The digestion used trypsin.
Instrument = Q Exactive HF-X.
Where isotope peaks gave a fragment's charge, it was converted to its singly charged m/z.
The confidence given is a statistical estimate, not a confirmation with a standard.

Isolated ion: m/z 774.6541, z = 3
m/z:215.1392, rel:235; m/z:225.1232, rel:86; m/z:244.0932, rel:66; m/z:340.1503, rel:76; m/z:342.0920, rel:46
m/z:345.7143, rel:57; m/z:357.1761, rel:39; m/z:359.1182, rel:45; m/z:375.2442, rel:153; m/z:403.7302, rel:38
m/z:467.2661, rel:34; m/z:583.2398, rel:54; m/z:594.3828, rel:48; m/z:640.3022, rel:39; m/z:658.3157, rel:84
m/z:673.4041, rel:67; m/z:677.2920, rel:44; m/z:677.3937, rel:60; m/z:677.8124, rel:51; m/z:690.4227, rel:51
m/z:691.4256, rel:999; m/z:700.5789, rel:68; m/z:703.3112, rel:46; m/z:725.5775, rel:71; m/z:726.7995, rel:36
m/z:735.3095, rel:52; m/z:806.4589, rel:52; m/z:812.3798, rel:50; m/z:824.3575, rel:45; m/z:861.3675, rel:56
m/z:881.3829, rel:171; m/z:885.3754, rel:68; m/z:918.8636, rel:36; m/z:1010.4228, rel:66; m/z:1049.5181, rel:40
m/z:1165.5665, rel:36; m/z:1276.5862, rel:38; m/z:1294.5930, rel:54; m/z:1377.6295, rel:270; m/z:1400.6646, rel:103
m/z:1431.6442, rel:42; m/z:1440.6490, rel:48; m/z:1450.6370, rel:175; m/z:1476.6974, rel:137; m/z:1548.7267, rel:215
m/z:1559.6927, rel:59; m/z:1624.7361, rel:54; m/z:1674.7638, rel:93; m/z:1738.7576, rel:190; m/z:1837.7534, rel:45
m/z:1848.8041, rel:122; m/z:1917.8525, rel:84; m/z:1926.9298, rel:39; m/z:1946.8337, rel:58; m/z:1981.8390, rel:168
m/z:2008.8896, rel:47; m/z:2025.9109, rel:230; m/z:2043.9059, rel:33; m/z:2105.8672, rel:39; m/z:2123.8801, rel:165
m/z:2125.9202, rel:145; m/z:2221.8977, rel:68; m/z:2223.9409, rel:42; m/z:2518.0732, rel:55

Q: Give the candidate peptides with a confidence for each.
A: ELDQDM(+15.99)VT(+79.97)EDEDDPGSHK(+4.03)R(+6.02), 0.99

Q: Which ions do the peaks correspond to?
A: 215.14 (a2) | 225.12 (b2-18) | 244.09 (internal DQ) | 340.15 (b3-18) | 357.18 (internal LDQ) | 403.73 (y7^2+) | 583.24 (b5-18) | 594.38 (y5) | 673.40 (y6-18) | 691.43 (y6) | 806.46 (y7) | 812.38 (y14-98^2+) | 861.37 (y14^2+) | 918.86 (y15^2+) | 1165.57 (y10) | 1276.59 (y11-18) | 1294.59 (y11) | 1377.63 (y12-98) | 1476.70 (y13-98) | 1738.76 (y15-98) | 1981.84 (y17-98)

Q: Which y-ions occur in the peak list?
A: y5, y6, y7, y10, y11, y14 and y15.

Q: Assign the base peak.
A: At m/z 691.4256 the ion is y6, which denotes the last 6 residues (PGSHKR), charge 1+.

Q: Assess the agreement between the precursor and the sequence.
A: Since the calculated m/z is 774.6539, the error works out to +0.2 ppm.

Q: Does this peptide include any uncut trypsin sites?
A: The peptide contains none.